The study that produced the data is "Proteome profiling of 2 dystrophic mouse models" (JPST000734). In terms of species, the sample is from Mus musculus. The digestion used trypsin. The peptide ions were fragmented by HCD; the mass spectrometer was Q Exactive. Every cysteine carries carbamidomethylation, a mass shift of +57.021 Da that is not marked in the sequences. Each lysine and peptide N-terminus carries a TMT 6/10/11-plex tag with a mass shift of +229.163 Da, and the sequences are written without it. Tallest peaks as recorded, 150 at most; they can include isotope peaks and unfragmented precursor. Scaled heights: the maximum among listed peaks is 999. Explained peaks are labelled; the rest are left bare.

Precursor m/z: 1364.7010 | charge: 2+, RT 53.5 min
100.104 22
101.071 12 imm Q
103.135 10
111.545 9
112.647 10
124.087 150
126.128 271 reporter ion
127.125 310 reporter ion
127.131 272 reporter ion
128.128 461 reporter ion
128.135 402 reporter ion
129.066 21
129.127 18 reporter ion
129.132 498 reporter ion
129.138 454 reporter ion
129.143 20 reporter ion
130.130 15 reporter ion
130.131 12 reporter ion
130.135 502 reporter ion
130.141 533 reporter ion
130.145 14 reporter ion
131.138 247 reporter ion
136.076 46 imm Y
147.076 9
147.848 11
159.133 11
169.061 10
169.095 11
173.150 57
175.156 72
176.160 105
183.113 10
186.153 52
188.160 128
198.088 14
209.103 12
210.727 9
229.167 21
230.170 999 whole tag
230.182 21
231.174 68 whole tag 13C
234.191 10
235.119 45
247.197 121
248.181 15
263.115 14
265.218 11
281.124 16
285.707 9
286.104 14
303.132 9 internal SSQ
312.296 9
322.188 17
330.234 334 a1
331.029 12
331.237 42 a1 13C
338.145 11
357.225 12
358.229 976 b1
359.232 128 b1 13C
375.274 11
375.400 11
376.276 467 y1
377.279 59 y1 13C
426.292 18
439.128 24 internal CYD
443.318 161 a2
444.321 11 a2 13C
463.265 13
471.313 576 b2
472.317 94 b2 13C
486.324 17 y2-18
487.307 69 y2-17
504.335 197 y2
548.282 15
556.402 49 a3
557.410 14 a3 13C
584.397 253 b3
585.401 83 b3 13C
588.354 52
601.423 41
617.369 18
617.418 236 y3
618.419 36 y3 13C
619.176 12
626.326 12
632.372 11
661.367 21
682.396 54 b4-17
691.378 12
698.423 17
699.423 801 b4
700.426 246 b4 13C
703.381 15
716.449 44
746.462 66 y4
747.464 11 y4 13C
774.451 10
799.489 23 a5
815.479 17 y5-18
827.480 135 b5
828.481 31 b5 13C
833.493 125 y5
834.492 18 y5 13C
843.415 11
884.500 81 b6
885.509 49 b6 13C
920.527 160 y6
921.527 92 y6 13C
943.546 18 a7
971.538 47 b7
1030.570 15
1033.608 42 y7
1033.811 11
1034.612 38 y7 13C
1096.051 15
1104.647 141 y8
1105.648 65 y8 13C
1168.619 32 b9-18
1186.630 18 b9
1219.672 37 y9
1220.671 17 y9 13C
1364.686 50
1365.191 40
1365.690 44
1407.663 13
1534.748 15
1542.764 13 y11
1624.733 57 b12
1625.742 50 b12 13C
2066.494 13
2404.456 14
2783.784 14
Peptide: QLLDQGSSQCYDALSSELQK - 99%
Theoretical neutral mass: 2727.3791 Da | Precursor error: +3.1 ppm | Bond coverage: 17 of 19 | Protein match: Dihydroxyacetone phosphate acyltransferase (Gnpat, P98192) | Taxon: Mus musculus | Neutral mass: 2727.387 Da